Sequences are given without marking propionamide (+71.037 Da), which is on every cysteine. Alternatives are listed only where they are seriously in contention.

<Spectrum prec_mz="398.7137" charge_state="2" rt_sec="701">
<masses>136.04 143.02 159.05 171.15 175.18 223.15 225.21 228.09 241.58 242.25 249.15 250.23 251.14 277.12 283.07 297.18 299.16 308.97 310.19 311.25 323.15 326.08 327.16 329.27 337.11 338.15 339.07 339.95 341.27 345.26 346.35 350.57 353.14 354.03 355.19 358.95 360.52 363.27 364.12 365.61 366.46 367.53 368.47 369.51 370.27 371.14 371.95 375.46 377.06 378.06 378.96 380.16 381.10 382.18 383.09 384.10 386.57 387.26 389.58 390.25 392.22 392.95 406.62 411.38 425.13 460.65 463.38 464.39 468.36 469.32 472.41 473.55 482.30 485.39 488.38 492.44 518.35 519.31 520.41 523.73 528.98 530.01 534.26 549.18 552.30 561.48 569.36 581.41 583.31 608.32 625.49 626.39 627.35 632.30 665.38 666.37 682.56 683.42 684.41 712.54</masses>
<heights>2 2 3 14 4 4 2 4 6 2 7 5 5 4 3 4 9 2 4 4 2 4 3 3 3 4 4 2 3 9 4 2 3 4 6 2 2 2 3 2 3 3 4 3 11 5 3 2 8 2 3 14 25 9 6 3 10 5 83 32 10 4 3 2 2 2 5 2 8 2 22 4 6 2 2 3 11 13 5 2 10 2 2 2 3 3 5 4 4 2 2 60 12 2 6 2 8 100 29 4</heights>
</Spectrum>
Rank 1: IGGTGTYK
How sure: firm, 99%
Mass error: +0.2 ppm; Explained intensity: 44%; Cleavages seen: 5 of 7; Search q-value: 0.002
Peak labels: y2+ = 310.19, y4+ = 468.36, y5+ = 569.36, y6+ = 626.39, y7+ = 683.42, b2+ = 171.15, b4+ = 329.27, y5-NH3+ = 552.30, y6-H2O+ = 608.32, y7-H2O+ = 665.38, b4-H2O+ = 311.25, parent-H2O++ = 389.58, y6+ M+1 = 627.35, y7+ M+1 = 684.41

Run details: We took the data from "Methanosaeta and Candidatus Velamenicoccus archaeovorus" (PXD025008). Recorded for this sample: run type: fraction series; organism: Methanosaeta and Candidatus Velamenicoccus archaeovorus (enrichment culture); material: cells; medium: methanogenic medium with limonene as carbon source; extract: 10 000 S pellet (10kS cells); fraction: gel slice 10. Cleavage enzyme: trypsin. Peptides were fragmented with CID and the spectra were recorded on LTQ Orbitrap Velos. MS2 resolution: low (0.5 m/z tolerance).